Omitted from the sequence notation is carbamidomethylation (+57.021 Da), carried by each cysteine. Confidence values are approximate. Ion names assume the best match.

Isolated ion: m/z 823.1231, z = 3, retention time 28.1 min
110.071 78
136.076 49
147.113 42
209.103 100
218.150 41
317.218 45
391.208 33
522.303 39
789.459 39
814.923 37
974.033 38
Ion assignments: 147.113 y1, 218.150 y2, 317.218 y3, 209.103 b2, 522.303 b5, 789.459 b8, 391.208 b4-H2O, 110.071 Imm-H, 136.076 Imm-Y
Call: HALSIPAVVYGGDKEAQSLTIVAK
Certainty: 90%
PTMs: none
Molecular formula: C111H183N29O34
Share of listed intensity explained: 86%
Bonds covered: 6 of 23
Residues whose order the peaks leave open: H1-A2, L3-I5, P6-V8, V9-I21

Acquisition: Sample details: material: biological traces on historical clothing; extract: SDS-PAGE single band, trypsin digest. The proteins had been digested by trypsin. The data come from Orbitrap Astral.